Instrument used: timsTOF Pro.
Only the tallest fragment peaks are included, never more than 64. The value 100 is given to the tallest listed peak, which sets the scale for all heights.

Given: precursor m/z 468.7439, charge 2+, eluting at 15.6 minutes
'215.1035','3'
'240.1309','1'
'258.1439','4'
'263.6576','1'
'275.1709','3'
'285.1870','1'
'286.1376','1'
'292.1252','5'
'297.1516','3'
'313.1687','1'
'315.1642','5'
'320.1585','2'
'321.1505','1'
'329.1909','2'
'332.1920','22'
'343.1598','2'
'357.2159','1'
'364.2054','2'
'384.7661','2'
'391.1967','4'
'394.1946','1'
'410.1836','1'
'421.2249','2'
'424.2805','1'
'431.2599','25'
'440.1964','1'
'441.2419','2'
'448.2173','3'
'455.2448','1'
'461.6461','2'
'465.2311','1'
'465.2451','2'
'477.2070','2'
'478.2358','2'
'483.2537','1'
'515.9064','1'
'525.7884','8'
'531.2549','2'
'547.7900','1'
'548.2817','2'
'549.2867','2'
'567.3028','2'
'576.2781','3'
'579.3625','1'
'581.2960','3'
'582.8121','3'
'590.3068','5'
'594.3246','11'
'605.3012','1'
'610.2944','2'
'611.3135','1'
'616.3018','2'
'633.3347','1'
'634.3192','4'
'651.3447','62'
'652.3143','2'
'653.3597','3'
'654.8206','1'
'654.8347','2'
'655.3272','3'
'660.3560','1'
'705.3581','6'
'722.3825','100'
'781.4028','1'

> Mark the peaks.
275.1709,y2
332.1920,y3
431.2599,y4
594.3246,y5
651.3447,y6
722.3825,y7
215.1035,b2
286.1376,b3
343.1598,b4
315.1642,y3-17
634.3192,y6-17
705.3581,y7-17
258.1439,a3
320.1585,internal-GYV
391.1967,internal-VAGY
448.2173,internal-YVGQ

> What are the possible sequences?
DVAGYVGQK [0.99]

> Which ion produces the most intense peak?
It is y7 at m/z 722.3825: the last 7 residues (AGYVGQK), charge 1+.